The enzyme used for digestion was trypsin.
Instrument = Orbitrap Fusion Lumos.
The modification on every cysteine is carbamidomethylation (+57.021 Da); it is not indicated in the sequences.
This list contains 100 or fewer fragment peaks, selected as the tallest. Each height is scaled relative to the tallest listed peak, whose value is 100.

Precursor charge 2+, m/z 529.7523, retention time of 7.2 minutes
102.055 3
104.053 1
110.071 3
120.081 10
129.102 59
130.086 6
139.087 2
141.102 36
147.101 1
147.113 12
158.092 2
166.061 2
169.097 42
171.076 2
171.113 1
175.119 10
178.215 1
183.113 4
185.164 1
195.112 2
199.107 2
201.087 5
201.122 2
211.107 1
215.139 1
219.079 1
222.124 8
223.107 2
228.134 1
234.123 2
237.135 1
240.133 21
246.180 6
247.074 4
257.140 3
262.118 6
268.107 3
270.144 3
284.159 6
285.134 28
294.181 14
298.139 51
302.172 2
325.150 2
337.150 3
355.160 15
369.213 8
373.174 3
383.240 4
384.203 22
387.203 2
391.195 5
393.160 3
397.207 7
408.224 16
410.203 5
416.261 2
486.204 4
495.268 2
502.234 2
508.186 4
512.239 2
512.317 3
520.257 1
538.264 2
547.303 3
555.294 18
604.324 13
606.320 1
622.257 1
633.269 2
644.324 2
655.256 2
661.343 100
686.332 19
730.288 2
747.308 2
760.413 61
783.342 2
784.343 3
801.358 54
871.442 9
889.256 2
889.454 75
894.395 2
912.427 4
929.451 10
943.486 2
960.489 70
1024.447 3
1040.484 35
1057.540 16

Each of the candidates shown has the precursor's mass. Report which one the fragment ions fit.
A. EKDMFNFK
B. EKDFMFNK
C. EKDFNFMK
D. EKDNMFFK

(A)

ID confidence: 99%
Ions assigned:
129.102  y1-H2O
801.358  y6
240.133  b2-H2O
686.332  y5
555.294  y4
408.224  y3
355.160  b3-H2O
294.181  y2
147.113  y1
120.081  immonium F
929.451  y7
130.086  y1-NH3
391.195  y3-NH3
486.204  b4-H2O
912.427  y7-NH3
508.186  internal DMFN
373.174  b3
102.055  a1
393.160  internal MFN
747.308  b6-H2O
633.269  b5-H2O
538.264  y4-NH3
783.342  y6-H2O
104.053  immonium M